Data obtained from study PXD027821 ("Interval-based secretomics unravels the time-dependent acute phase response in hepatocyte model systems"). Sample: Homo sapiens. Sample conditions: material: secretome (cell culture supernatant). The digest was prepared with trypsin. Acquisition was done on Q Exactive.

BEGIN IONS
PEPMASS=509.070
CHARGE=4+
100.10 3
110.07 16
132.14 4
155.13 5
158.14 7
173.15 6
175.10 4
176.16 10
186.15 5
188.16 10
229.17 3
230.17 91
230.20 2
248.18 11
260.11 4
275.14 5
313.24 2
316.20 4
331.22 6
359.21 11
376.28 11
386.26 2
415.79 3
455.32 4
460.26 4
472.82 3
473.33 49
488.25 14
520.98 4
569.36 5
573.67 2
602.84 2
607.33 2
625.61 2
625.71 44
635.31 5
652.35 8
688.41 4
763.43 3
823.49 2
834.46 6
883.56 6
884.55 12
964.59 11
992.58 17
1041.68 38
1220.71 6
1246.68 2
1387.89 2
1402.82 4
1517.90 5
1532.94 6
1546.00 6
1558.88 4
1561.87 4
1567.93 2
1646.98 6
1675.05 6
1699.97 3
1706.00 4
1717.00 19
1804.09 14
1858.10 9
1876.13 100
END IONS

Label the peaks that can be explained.
mz,ion
230.17,cleaved tag
331.22,a1+
359.21,b1+
376.28,y1+
415.79,y3++
455.32,y2-H2O+
460.26,a2+
472.82,y4++
473.33,y2+
488.25,b2+
520.98,b7+++
569.36,K[TMT6plex]PN internal
607.33,a3+
964.59,a4+
992.58,b4+
1041.68,y5+
1546.00,y7+
1675.05,y8+

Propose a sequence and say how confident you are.
[TMT6plex]-EEFK[TMT6plex]PNK[TMT6plex]PK[TMT6plex]
Reliability: 0.99

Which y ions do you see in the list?
y1, y2, y3, y4, y5, y7 and y8.